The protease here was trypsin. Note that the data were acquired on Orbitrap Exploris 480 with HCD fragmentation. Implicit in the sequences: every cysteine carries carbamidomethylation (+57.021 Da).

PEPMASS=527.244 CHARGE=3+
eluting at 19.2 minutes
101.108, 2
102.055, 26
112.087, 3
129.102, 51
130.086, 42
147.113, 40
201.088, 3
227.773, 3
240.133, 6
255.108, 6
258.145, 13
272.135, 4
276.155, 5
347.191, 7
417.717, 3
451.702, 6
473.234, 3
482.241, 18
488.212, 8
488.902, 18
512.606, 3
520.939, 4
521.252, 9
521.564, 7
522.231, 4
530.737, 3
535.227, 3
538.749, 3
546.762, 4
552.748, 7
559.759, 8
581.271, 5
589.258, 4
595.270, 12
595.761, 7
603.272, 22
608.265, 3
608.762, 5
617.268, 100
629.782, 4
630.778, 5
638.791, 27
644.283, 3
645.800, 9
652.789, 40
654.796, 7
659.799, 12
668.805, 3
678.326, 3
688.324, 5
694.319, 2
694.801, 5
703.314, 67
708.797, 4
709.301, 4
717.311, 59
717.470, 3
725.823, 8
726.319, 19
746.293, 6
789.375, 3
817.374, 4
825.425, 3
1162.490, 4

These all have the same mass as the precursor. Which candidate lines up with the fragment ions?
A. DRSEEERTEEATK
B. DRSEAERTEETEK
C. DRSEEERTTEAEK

Option C: DRSEEERTTEAEK. Match counts for b and y ions: 11 for A, 8 for B and 16 for C.

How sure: 99%
Fragment assignments: 147.11: y1, 276.16: y2, 347.19: y3, 678.33: y6, 417.72: y7^2, 482.24: y8^2, 546.76: y9^2, 654.80: y11^2, 488.90: y12^3, 272.14: b2, 488.21: b4, 746.29: b6, 451.70: b7^2, 552.75: b9^2, 617.27: b10^2, 652.79: b11^2, 717.31: b12^2, 129.10: y1-H2O, 130.09: y1-NH3, 258.15: y2-H2O, 473.23: y8-H2O^2, 645.80: y11-H2O^2, 255.11: b2-NH3, 608.27: b10-H2O^2, 608.76: b10-NH3^2, 644.28: b11-NH3^2, 708.80: b12-NH3^2, 521.56: prec-NH3^3, 201.09: int. EA, 101.11: imm(K), 102.06: imm(E), 112.09: imm(R-NH3), 709.30: b12-NH3^2 isotope